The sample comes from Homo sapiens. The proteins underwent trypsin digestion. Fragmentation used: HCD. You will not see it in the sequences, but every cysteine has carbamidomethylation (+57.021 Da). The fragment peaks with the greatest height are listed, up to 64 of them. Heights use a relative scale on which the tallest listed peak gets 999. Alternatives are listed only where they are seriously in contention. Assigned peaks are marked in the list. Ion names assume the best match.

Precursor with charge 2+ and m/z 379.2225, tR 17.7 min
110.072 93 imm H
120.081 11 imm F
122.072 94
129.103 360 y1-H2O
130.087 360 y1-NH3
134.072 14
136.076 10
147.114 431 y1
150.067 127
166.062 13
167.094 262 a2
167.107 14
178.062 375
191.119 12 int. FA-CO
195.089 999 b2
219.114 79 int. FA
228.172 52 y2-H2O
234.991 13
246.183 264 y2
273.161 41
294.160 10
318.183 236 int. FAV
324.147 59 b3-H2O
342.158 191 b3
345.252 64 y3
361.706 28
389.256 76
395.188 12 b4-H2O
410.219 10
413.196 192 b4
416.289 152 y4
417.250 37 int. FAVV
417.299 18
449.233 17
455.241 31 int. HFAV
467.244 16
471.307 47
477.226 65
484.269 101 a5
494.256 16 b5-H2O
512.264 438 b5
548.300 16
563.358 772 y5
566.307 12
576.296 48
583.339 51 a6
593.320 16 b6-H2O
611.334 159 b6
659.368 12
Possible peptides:
- GHFAVVK	confident
Elemental formula: C36H56N10O8
Share of listed intensity explained: 83%
Source protein: SNF-related serine/threonine-protein kinase (SNRK, Q9NRH2)
Location: 25-31
Species: Homo sapiens
Neutral mass: 756.430 Da